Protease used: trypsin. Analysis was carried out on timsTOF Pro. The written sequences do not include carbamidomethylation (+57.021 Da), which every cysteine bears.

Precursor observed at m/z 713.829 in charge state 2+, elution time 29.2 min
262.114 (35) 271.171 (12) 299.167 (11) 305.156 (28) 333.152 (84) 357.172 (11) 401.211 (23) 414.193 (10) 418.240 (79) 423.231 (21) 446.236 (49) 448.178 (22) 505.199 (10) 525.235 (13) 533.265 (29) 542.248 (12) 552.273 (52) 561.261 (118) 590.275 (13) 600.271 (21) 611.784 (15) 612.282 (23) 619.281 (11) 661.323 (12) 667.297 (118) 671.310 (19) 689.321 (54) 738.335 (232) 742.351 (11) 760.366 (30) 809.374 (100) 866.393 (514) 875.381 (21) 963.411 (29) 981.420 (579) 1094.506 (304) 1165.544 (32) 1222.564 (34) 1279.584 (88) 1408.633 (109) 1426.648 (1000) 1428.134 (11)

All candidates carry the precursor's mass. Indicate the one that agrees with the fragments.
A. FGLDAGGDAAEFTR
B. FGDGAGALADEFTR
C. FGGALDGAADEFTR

Answer: C
The counts of b and y ions that match are 9 for A, 12 for B and 19 for C.

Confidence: 99%
Labelled peaks:
262.114  b3
299.167  int GGAL
305.156  a4
333.152  b4
357.172  int GALD
418.240  a5
423.231  y3
446.236  b5
533.265  a6
552.273  y4
561.261  b6
600.271  b7-H2O
611.784  y12^2
661.323  a8
667.297  y5
671.310  b8-H2O
689.321  b8
738.335  y6
742.351  b9-H2O
760.366  b9
809.374  y7
866.393  y8
875.381  b10
963.411  y9-H2O
981.420  y9
1094.506  y10
1165.544  y11
1222.564  y12
1279.584  y13
1426.648  prec